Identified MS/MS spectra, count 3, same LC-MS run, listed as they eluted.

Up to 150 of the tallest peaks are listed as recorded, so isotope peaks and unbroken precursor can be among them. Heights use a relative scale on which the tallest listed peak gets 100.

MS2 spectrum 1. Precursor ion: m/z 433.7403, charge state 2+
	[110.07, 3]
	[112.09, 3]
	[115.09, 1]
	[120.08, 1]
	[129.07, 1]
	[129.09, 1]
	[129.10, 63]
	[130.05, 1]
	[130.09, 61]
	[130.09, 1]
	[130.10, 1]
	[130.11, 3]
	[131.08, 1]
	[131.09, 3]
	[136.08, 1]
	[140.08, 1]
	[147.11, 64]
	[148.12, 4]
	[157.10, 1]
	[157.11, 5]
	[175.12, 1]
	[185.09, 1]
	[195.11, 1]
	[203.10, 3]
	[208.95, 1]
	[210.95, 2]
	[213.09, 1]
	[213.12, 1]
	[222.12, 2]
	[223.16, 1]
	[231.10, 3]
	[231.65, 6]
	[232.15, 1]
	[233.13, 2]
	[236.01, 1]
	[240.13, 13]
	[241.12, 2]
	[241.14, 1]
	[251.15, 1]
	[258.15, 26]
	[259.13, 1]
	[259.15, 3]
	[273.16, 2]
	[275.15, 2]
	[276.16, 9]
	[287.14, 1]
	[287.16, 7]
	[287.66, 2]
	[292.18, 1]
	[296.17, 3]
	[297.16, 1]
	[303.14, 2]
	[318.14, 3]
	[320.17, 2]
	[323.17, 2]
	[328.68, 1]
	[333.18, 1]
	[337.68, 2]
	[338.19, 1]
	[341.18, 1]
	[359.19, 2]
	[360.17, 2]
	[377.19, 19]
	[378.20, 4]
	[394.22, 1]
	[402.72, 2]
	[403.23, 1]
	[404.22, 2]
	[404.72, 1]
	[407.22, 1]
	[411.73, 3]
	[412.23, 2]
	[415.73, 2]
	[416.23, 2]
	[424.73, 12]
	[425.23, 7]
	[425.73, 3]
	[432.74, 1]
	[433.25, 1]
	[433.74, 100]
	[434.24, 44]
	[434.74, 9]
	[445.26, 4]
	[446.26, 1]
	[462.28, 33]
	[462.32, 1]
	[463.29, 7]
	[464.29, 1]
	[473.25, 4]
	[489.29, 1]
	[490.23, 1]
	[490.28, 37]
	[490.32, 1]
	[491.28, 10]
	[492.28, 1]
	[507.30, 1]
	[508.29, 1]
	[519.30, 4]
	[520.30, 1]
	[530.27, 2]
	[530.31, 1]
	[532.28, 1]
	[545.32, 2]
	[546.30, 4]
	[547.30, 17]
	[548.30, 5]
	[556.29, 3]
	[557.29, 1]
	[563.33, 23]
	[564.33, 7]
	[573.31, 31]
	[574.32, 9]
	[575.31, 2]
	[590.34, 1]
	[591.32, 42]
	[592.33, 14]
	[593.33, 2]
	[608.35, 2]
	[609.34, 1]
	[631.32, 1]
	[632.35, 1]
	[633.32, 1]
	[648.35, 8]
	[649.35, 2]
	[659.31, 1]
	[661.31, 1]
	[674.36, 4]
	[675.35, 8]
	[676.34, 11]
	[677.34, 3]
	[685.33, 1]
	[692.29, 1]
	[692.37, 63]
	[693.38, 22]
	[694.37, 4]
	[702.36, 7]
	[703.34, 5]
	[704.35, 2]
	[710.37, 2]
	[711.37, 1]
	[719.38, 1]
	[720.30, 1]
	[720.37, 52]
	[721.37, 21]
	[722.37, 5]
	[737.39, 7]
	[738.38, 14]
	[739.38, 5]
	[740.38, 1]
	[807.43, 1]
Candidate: RYGITEK
How sure: almost certain
PTMs: none
Intensity explained: 79%
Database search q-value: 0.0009
Organism: Dehalobacter restrictus
Ion assignments: 147.11 [y1], 276.16 [y2], 710.37 [y6], 320.17 [b2], 377.19 [b3], 490.28 [b4], 591.32 [b5], 296.17 [b5++], 720.37 [b6], 129.10 [y1-H2O], 130.09 [y1-NH3], 258.15 [y2-H2O], 259.13 [y2-NH3], 359.19 [y3-H2O], 303.14 [b2-NH3], 360.17 [b3-NH3], 473.25 [b4-NH3], 573.31 [b5-H2O], 287.16 [b5-H2O++], 702.36 [b6-H2O], 703.34 [b6-NH3], 292.18 [a2], 462.28 [a4], 563.33 [a5], 692.37 [a6], 424.73 [precursor-H2O++], 425.23 [precursor-NH3++], 433.74 [precursor++], 203.10 [internal TE-CO], 213.09 [internal TE-H2O], 231.10 [internal TE], 112.09 [imm R-NH3], 136.08 [imm Y], 148.12 [y1 13C], 259.15 [y2-H2O 13C], 287.66 [b5-H2O++ 13C], 378.20 [b3 13C], 425.73 [precursor-NH3++ 13C], 434.24 [precursor++ 13C], 434.74 [precursor++ 13C2], 463.29 [a4 13C], 464.29 [a4 13C2], 491.28 [b4 13C], 492.28 [b4 13C2], 564.33 [a5 13C], 574.32 [b5-H2O 13C], 592.33 [b5 13C], 593.33 [b5 13C2], 693.38 [a6 13C], 694.37 [a6 13C2], 704.35 [b6-NH3 13C], 711.37 [y6 13C], 721.37 [b6 13C], 722.37 [b6 13C2]

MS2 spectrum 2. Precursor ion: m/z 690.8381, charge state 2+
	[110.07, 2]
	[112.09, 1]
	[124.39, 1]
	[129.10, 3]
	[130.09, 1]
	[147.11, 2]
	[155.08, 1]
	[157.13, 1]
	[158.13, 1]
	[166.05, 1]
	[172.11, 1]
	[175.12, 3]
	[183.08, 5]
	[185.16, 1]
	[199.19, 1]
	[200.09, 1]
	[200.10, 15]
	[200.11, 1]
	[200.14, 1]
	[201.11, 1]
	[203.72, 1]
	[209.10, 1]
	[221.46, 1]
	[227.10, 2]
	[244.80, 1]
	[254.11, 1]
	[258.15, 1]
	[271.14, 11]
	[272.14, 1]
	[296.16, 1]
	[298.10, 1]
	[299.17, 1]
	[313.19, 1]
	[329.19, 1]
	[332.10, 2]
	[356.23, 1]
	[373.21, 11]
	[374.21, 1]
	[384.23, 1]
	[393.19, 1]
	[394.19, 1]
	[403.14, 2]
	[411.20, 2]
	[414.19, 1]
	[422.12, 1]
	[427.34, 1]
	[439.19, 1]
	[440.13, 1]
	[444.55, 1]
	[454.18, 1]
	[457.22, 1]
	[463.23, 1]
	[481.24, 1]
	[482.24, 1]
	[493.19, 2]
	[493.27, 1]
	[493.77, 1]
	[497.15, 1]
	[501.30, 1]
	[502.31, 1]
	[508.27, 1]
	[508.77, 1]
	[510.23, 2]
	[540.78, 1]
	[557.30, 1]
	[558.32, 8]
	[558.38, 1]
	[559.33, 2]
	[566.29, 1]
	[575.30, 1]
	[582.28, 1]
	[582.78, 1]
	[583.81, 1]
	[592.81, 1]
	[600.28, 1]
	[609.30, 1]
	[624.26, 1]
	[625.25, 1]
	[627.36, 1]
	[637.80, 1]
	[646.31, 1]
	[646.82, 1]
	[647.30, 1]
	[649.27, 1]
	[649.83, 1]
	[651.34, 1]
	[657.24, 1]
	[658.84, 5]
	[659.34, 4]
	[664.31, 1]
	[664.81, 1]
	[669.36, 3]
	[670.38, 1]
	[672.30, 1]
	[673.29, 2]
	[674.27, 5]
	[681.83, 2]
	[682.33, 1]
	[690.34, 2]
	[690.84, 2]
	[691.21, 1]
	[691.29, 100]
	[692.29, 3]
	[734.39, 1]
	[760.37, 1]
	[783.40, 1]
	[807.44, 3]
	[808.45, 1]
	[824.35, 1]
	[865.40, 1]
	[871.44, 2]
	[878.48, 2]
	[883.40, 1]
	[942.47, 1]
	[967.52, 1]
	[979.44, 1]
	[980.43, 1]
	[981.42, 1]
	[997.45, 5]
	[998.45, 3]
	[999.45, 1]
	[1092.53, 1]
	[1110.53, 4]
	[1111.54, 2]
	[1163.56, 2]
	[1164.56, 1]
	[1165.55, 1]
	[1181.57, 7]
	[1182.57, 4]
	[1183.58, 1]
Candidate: VSDHAHLVEAM(ox)R
How sure: highly likely
PTMs: oxidation on M11
Intensity explained: 12%
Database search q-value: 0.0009
Organism: Dehalobacter restrictus
Ion assignments: 175.12 [y1], 393.19 [y3], 734.39 [y6], 871.44 [y7], 942.47 [y8], 439.19 [b4], 510.23 [b5], 647.30 [b6], 760.37 [b7], 329.19 [y3-CH4SO], 557.30 [y5-CH4SO], 807.44 [y7-CH4SO], 878.48 [y8-CH4SO], 463.23 [y8-NH3++], 411.20 [a4], 482.24 [a5], 658.84 [precursor-CH4SO++], 681.83 [precursor-H2O++], 690.84 [precursor++], 110.07 [imm H], 112.09 [imm R-NH3], 659.34 [precursor-CH4SO++ 13C], 682.33 [precursor-H2O++ 13C], 808.45 [y7-CH4SO 13C]

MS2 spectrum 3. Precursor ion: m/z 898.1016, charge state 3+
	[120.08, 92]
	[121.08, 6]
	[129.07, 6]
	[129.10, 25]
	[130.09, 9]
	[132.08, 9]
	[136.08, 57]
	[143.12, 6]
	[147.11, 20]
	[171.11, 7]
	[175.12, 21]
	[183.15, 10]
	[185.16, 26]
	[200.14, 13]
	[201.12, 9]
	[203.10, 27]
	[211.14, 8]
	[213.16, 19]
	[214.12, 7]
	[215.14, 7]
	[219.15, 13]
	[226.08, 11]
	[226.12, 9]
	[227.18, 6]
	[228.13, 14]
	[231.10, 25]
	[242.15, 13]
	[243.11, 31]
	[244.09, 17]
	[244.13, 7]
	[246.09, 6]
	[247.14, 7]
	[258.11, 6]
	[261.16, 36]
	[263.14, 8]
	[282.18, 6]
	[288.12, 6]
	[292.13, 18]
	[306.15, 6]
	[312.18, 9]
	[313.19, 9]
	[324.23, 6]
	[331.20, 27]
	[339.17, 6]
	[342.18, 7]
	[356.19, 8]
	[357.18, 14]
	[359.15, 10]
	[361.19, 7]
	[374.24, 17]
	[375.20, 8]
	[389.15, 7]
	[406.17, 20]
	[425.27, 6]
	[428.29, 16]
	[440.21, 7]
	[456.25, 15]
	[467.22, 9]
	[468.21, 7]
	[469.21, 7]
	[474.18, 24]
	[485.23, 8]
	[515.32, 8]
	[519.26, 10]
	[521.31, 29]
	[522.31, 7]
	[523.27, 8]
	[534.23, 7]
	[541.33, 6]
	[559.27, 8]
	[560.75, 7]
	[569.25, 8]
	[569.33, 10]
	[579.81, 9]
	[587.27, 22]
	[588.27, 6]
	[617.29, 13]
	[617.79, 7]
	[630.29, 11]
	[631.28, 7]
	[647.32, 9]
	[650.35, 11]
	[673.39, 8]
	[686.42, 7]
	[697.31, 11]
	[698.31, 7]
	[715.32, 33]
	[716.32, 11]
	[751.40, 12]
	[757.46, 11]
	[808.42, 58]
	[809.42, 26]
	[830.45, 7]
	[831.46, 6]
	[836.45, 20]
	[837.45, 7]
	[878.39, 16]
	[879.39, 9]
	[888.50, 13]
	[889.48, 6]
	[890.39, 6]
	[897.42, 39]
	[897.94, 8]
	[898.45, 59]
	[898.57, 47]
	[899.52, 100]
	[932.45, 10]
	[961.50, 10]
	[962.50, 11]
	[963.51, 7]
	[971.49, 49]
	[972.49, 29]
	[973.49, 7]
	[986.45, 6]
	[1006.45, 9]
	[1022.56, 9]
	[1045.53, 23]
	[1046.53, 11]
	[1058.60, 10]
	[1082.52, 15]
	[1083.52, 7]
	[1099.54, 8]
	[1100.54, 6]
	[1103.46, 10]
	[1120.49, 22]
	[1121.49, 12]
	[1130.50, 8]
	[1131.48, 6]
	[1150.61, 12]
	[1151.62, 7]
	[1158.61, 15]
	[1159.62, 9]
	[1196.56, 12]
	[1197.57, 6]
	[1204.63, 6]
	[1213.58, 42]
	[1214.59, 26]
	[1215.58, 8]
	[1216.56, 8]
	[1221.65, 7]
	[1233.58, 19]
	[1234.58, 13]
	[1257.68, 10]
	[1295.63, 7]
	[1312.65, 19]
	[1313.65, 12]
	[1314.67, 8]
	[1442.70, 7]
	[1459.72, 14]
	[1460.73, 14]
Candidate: TEQDLQYQNIFVNQYGTEFLNK
How sure: almost certain
PTMs: none
Intensity explained: 57%
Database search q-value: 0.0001
Organism: Dehalobacter restrictus
Ion assignments: 147.11 [y1], 261.16 [y2], 374.24 [y3], 521.31 [y4], 650.35 [y5], 751.40 [y6], 808.42 [y7], 971.49 [y8], 1099.54 [y9], 1213.58 [y10], 1312.65 [y11], 1459.72 [y12], 231.10 [b2], 359.15 [b3], 474.18 [b4], 587.27 [b5], 715.32 [b6], 878.39 [b7], 1006.45 [b8], 1120.49 [b9], 1233.58 [b10], 129.10 [y1-H2O], 130.09 [y1-NH3], 244.13 [y2-NH3], 1082.52 [y9-NH3], 1196.56 [y10-NH3], 1295.63 [y11-NH3], 1442.70 [y12-NH3], 697.31 [b6-H2O], 1103.46 [b9-NH3], 1216.56 [b10-NH3], 203.10 [a2], 559.27 [a5], 200.14 [internal NI-CO], 214.12 [internal VN], 219.15 [internal FV-CO], 228.13 [internal NI], 242.15 [internal LQ], 243.11 [internal QN], 244.09 [internal QD], 247.14 [internal FV], 258.11 [internal EQ], 288.12 [internal GTE], 292.13 [internal QY], 342.18 [internal VNQ], 356.19 [internal QNI], 357.18 [internal QDL], 361.19 [internal FVN], 375.20 [internal NIF], 406.17 [internal YQN], 485.23 [internal QDLQ], 519.26 [internal YQNI], 534.23 [internal QYQN], 120.08 [imm F], 136.08 [imm Y], 121.08 [imm F 13C], 522.31 [y4 13C], 588.27 [b5 13C], 698.31 [b6-H2O 13C], 716.32 [b6 13C], 809.42 [y7 13C], 879.39 [b7 13C], 972.49 [y8 13C], 973.49 [y8 13C2], 1083.52 [y9-NH3 13C], 1100.54 [y9 13C], 1121.49 [b9 13C], 1197.57 [y10-NH3 13C], 1214.59 [y10 13C], 1215.58 [y10 13C2], 1234.58 [b10 13C], 1313.65 [y11 13C], 1460.73 [y12 13C]

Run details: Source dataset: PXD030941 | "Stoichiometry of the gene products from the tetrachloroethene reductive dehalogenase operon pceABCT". Organism(s): Dehalobacter restrictus. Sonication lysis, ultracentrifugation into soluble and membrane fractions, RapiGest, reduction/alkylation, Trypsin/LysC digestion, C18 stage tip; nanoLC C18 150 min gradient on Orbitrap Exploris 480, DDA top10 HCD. Enzyme: trypsin. Mass spectrometer: Orbitrap Exploris 480. Fragmentation method: HCD.